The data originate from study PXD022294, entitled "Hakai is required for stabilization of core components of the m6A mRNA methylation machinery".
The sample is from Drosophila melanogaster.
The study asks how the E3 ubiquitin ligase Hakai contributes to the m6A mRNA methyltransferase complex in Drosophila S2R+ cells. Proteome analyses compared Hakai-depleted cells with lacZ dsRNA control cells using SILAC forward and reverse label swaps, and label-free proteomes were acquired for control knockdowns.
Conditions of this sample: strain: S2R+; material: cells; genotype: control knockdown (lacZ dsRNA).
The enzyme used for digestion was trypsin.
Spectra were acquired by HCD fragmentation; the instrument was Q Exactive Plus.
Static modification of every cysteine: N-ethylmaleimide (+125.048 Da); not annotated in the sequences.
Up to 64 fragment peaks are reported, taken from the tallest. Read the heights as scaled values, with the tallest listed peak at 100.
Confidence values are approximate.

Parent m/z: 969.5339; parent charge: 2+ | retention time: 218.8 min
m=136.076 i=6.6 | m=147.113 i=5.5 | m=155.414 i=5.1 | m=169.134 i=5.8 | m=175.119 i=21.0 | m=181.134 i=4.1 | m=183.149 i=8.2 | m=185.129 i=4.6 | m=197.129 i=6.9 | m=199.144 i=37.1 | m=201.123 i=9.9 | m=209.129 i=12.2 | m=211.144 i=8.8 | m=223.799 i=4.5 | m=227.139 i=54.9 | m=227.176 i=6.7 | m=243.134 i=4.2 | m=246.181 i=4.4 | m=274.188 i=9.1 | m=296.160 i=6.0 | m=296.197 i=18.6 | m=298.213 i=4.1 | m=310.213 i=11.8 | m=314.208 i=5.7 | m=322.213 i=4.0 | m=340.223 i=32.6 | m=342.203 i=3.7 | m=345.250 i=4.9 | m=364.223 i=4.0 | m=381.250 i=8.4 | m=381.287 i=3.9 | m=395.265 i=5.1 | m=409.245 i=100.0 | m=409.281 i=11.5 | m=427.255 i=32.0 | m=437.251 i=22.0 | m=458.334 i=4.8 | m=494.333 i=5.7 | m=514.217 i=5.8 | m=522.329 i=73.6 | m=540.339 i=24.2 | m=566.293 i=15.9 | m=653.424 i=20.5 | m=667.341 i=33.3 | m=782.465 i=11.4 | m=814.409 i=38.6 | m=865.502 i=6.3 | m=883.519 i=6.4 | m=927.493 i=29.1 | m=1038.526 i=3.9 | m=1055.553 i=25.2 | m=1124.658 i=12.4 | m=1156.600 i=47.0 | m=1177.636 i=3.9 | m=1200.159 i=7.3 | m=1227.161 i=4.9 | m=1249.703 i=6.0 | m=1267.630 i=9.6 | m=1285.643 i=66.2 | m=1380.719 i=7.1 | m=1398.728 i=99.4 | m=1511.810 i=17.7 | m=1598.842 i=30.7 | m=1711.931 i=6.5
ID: [+42.0106]-ALLSIIETQLFTEYVR, probability 85%
Mods: acetylation on the N-terminus | Formula: C90H144N20O27 | Theoretical neutral mass: 1937.0510 Da | Matched intensity: 86% | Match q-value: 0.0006 | Observed mass: 1937.053 Da | Order taken from the database: A1-L2
Fragment annotation:
m=136.076 i=6.6 immonium Y | m=147.113 i=5.5 ? | m=155.414 i=5.1 ? | m=169.134 i=5.8 ? | m=175.119 i=21.0 y1 | m=181.134 i=4.1 ? | m=183.149 i=8.2 ? | m=185.129 i=4.6 ? | m=197.129 i=6.9 ? | m=199.144 i=37.1 a2 | m=201.123 i=9.9 internal LS | m=209.129 i=12.2 b2-H2O | m=211.144 i=8.8 ? | m=223.799 i=4.5 ? | m=227.139 i=54.9 b2 | m=227.176 i=6.7 internal LL | m=243.134 i=4.2 internal IE | m=246.181 i=4.4 ? | m=274.188 i=9.1 y2 | m=296.160 i=6.0 ? | m=296.197 i=18.6 internal LLS-H2O | m=298.213 i=4.1 ? | m=310.213 i=11.8 ? | m=314.208 i=5.7 internal LLS | m=322.213 i=4.0 b3-H2O | m=340.223 i=32.6 b3 | m=342.203 i=3.7 ? | m=345.250 i=4.9 ? | m=364.223 i=4.0 ? | m=381.250 i=8.4 ? | m=381.287 i=3.9 ? | m=395.265 i=5.1 ? | m=409.245 i=100.0 b4-H2O | m=409.281 i=11.5 ? | m=427.255 i=32.0 b4 | m=437.251 i=22.0 y3 | m=458.334 i=4.8 ? | m=494.333 i=5.7 ? | m=514.217 i=5.8 ? | m=522.329 i=73.6 b5-H2O | m=540.339 i=24.2 b5 | m=566.293 i=15.9 y4 | m=653.424 i=20.5 b6 | m=667.341 i=33.3 y5 | m=782.465 i=11.4 b7 | m=814.409 i=38.6 y6 | m=865.502 i=6.3 b8-H2O | m=883.519 i=6.4 b8 | m=927.493 i=29.1 y7 | m=1038.526 i=3.9 y8-NH3 | m=1055.553 i=25.2 y8 | m=1124.658 i=12.4 b10 | m=1156.600 i=47.0 y9 | m=1177.636 i=3.9 ? | m=1200.159 i=7.3 ? | m=1227.161 i=4.9 ? | m=1249.703 i=6.0 ? | m=1267.630 i=9.6 y10-H2O | m=1285.643 i=66.2 y10 | m=1380.719 i=7.1 y11-H2O | m=1398.728 i=99.4 y11 | m=1511.810 i=17.7 y12 | m=1598.842 i=30.7 y13 | m=1711.931 i=6.5 y14